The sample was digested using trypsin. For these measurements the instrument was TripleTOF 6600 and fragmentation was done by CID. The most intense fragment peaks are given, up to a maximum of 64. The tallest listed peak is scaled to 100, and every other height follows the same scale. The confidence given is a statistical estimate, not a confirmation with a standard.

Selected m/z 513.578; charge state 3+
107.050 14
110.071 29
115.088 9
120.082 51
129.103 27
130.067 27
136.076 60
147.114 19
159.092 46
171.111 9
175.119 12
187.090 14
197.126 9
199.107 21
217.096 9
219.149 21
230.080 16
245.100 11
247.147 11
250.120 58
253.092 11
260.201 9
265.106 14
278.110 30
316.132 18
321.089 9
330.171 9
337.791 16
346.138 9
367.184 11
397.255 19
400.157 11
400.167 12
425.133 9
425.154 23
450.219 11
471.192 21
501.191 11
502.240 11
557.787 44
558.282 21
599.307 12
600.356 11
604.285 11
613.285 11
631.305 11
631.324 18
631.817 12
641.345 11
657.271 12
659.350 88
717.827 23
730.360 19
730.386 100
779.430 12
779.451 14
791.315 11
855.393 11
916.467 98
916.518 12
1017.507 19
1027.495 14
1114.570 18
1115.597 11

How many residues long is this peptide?
It has 12 residues.

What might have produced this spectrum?
1) NYM[Oxidation]PTWAFDHIK 0.99

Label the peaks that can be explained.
{"110.07": "immonium H", "120.08": "immonium F", "129.10": "y1-H2O", "136.08": "immonium Y", "147.11": "y1", "159.09": "immonium W", "171.11": "internal PT-CO", "199.11": "internal PT", "250.12": "a2", "253.09": "internal DH", "260.20": "y2", "278.11": "b2", "397.26": "y3", "425.15": "b3", "450.22": "y7-NH3 2+", "557.79": "y9 2+", "599.31": "y10-CH4SO 2+", "631.31": "y10 2+", "641.35": "y5-H2O", "659.35": "y5", "730.39": "y6", "791.32": "b6-H2O", "916.47": "y7", "1017.51": "y8", "1114.57": "y9"}

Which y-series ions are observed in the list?
y1, y2, y3, y5, y6, y7, y8, y9 and y10.

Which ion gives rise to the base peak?
For m/z 730.386, the assignment is y6: the last 6 residues (AFDHIK), charge 1+.

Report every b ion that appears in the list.
b2 and b3.